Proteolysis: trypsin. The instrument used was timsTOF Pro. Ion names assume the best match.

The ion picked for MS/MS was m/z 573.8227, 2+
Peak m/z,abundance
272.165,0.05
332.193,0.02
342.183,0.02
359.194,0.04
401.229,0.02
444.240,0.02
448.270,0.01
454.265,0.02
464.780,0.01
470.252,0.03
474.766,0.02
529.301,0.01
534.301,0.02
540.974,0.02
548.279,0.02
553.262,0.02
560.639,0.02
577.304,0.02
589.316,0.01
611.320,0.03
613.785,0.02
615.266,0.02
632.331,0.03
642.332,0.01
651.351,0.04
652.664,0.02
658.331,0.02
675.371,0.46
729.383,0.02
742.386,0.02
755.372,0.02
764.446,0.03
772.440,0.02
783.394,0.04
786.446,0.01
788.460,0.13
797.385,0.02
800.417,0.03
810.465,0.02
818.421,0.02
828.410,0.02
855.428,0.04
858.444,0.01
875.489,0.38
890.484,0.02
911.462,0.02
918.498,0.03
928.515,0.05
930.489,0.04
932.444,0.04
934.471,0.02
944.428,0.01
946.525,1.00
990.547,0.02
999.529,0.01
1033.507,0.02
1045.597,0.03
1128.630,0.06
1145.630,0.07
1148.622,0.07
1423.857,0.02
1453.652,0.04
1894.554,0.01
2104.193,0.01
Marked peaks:
y4: 448.270
y7 +PDK: 788.460
y8 +S: 875.489
y9 +A: 946.525
b3 +VTA: 272.165
b4 +S: 359.194
y8-17: 858.444
y9-18: 928.515
b6-18: 553.262
Sequence: VTASPDKVTKT
Assignment confidence: probable, 85%
Error: +1.4 ppm; Matched intensity: 49%; Stretches of unproven order: V1-T2, P5-K7, V8-T11